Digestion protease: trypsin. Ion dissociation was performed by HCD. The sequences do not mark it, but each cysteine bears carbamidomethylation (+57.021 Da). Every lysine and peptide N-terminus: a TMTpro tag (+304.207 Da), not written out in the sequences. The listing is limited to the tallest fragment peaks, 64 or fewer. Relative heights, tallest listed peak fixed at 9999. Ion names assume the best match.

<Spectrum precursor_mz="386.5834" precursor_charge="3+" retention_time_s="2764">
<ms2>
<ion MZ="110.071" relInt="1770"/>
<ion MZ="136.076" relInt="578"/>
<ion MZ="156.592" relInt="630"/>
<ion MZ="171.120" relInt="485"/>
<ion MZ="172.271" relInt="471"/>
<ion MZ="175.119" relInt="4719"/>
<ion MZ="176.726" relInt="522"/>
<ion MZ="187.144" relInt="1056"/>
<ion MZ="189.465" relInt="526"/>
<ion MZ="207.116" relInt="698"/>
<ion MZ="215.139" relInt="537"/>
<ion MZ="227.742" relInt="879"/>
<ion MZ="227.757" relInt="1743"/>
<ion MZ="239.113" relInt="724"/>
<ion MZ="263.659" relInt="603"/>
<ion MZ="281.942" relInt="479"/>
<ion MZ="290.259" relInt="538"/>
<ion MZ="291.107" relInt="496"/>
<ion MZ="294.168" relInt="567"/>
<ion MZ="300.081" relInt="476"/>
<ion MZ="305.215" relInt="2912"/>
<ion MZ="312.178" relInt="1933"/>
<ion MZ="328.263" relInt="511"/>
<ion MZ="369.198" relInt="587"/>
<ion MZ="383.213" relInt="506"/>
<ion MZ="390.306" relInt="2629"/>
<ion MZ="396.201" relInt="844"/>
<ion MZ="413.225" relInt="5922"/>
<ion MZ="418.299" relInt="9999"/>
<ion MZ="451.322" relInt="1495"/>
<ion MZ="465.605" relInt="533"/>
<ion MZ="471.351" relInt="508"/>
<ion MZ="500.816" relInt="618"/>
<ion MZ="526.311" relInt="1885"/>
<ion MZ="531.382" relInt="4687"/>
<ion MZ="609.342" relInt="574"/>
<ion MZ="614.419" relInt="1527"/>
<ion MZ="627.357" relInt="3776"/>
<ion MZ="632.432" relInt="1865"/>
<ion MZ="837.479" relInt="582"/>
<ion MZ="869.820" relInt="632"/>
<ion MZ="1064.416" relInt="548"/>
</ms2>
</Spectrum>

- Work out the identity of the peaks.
  175.119: y_1 +R
312.178: y_2 +H
156.592: y_2^2+
413.225: y_3 +T
207.116: y_3^2+
526.311: y_4 +L
263.659: y_4^2+
627.357: y_5 +T
418.299: b_1 +L
531.382: b_2 +L
632.432: b_3 +T
294.168: y_2-18
396.201: y_3-17
609.342: y_5-18
614.419: b_3-18
390.306: a_1
187.144: int LT-28
215.139: int LT
239.113: int TH
110.071: imm(H)
305.215: intact tag

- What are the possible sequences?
  LLTLTHR
Match probability: 99%